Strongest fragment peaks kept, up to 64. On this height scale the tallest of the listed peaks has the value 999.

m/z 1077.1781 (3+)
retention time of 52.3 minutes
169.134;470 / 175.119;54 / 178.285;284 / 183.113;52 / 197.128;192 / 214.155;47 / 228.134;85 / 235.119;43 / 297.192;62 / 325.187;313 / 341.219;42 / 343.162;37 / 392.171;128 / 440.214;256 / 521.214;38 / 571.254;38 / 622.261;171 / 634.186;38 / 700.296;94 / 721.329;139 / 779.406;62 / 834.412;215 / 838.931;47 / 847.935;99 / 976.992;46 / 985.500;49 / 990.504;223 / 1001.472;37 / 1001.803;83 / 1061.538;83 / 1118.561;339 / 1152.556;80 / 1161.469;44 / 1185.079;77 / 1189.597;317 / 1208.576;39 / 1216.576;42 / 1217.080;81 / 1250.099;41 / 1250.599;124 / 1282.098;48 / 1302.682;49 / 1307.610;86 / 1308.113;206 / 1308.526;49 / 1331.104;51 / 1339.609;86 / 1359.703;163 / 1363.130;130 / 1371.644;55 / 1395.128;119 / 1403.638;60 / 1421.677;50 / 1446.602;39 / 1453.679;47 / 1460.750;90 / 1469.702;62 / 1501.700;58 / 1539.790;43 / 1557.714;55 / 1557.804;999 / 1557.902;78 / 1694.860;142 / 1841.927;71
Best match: AGVPVQDMEM(+15.99)WQFHPTGIAGAGVLVTEGC(+57.02)R (likely); alternatively AGVPVQDM(+15.99)EMWQFHPTGIAGAGVLVTEGC(+57.02)R (unlikely)
Localization is not certain.
Taxon: Escherichia coli
Neutral mass: 3228.512 Da
Marked peaks, taking the likeliest candidate: 175.12 is y1+; 392.17 is y3+; 521.21 is y4+; 622.26 is y5+; 721.33 is y6+; 834.41 is y7+; 990.50 is y9+; 1061.54 is y10+; 1118.56 is y11+; 1189.60 is y12+; 1302.68 is y13+; 1359.70 is y14+; 1460.75 is y15+; 1557.80 is y16+; 779.41 is y16++; 1694.86 is y17+; 847.94 is y17++; 1841.93 is y18+; 985.50 is y19++; 1216.58 is y22++; 1282.10 is y23++; 1339.61 is y24++; 1403.64 is y25++; 1501.70 is y27++; 1001.47 is y27+++; 228.13 is b3+; 325.19 is b4+; 1539.79 is y16-H2O+; 838.93 is y17-H2O++; 976.99 is y19-NH3++; 1250.10 is y23-CH4SO++; 1307.61 is y24-CH4SO++; 1331.10 is y24-NH3++; 1371.64 is y25-CH4SO++; 1395.13 is y25-NH3++; 1469.70 is y27-CH4SO++; 297.19 is a4+; 169.13 is int VP-CO; 197.13 is int VP; 235.12 is int HP; 341.22 is int AGVL; 343.16 is int VQD; 440.21 is int PVQD; 571.25 is int PVQDM; 700.30 is int PVQDME; 1001.80 is y27+++ 13C; 1217.08 is y22++ 13C; 1308.11 is y24-CH4SO++ 13C

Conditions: The sample analysed here came from Escherichia coli. Sample conditions: run type: fraction series; strain: K12; material: affinity pull-down eluate from cell lysate; genotype: SPA-tagged yacL; treatment: anti-FLAG pull-down, bait YacL; extract: sulfo-SDA crosslinked tryptic peptides, peptide size exclusion fraction; fraction: SEC fraction 06. For digestion, trypsin was used. The instrument in this experiment was Orbitrap Fusion Lumos.